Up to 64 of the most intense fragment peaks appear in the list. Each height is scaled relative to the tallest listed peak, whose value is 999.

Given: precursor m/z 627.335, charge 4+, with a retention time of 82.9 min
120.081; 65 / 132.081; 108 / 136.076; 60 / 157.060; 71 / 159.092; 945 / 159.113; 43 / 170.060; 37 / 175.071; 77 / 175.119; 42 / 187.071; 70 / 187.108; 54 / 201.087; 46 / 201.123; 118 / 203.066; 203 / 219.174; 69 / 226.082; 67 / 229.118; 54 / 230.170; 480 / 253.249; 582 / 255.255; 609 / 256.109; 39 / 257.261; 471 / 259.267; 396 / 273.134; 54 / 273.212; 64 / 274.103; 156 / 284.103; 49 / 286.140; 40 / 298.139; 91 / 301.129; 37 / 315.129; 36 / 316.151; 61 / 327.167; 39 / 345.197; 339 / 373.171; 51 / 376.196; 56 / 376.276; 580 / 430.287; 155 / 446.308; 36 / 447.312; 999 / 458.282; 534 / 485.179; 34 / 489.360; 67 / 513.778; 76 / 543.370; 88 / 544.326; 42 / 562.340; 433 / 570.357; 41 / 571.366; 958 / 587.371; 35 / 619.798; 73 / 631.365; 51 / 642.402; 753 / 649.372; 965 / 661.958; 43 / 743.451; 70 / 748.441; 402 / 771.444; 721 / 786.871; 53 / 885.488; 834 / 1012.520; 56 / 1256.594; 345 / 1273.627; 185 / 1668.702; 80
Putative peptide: [+229.1629]-DLLAENWSDISDAVVSDAK[+229.1629]
ID confidence: high
Mods: a TMT 6/10/11-plex tag on the N-terminus and a TMT 6/10/11-plex tag on K19
Calculated monoisotopic mass: 2505.3004 Da
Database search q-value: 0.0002
From protein: Succinate dehydrogenase subunit 5, mitochondrial (KIW84_060315, A0A9D5A0T2)
Neutral mass: 2505.311 Da
Order not shown by the fragments: W7-D9, I10-V14
Fragment ions: 159.092: immonium W; 159.113: int. VS-CO; 175.071: int. SD-CO; 187.071: int. DA; 187.108: int. VS; 201.087: int. AE; 201.123: int. IS; 203.066: int. SD; 229.118: int. DI; 230.170: whole tag; 273.134: int. NW-CO; 274.103: int. SDA; 286.140: int. DAV; 298.139: int. SDI-H2O; 301.129: int. NW; 315.129: int. AEN; 316.151: int. SDI; 345.197: b1+; 373.171: int. SDAV; 376.276: y1+; 430.287: a2+; 447.312: y2+; 458.282: b2+; 543.370: a3+; 544.326: y3-H2O+; 562.340: y3+; 571.366: b3+; 631.365: y4-H2O+; 642.402: b4+; 649.372: y4+; 743.451: a5+; 748.441: y5+; 771.444: b5+; 885.488: b6+; 1256.594: b9-NH3+; 1273.627: b9+

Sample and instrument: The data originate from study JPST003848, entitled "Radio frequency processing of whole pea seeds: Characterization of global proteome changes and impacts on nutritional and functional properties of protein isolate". The specimen is from Lathyrus oleraceus subsp. oleraceus. Sample conditions: material: seed protein isolate. Protease: trypsin. What were the spectra measured on? Q Exactive.